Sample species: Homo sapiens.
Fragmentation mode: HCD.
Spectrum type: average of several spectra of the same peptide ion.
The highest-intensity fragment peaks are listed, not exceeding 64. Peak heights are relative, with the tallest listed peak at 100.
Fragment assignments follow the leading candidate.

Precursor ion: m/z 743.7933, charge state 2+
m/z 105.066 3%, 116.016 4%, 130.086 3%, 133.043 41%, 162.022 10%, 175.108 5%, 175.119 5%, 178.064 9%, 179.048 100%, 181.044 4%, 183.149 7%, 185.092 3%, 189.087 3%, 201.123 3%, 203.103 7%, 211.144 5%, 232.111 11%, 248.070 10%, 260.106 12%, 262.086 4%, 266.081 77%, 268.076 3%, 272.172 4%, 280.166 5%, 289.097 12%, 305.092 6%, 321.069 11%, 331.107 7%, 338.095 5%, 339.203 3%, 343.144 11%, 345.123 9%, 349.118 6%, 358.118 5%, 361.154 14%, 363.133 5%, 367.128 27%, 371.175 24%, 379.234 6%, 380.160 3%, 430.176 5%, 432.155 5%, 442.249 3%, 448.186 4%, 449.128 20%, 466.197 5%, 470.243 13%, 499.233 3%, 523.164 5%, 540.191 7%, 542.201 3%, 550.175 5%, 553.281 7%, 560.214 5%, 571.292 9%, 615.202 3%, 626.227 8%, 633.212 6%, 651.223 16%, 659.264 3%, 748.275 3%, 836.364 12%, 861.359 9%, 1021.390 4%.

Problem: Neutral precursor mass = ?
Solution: 1485.572 Da. Working: subtract the proton mass 1.00728 from the m/z, then multiply by 2.

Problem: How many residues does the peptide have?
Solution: 12 residues long.

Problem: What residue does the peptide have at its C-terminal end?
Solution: Cysteine [C].

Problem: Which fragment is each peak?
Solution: y1 (179.048), y2 (266.081), y3 (367.128), y4 (466.197), y5 (626.227), y7 (836.364), b2 (203.103), b3 (363.133), b4 (523.164), b5 (651.223), b6 (748.275), b7 (861.359), b8 (1021.390), y2-H2O (248.070), y3-H2O (349.118), y4-H2O (448.186), b2-H2O (185.092), b3-H2O (345.123), b5-H2O (633.212), a2 (175.108), internal PI-CO (183.149), internal TS (189.087), internal VT (201.123), internal PI (211.144), internal C(cam)V-CO (232.111), internal C(cam)V (260.106), internal TC(cam) (262.086), internal C(cam)Q (289.097), internal C(cam)C(cam) (321.069), internal QPI (339.203), internal C(cam)VT-H2O (343.144), internal C(cam)VT (361.154), internal PIC(cam) (371.175), internal C(cam)C(cam)Q (449.128), internal PIC(cam)V (470.243), internal C(cam)QPI (499.233), internal TC(cam)C(cam)Q (550.175), internal PIC(cam)VT (571.292), imm C(cam) (133.043)

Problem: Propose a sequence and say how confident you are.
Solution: TTC(cam)C(cam)QPIC(cam)VTSC(cam)
Reliability: 0.99

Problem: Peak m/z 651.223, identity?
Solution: m/z 651.223 corresponds to b5, i.e. the first 5 residues (TTCCQ), charge 1+.

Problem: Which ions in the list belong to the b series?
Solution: b2, b3, b4, b5, b6, b7 and b8.

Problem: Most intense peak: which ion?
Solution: The signal at m/z 179.048 corresponds to y1, namely the last residue (C), charge 1+.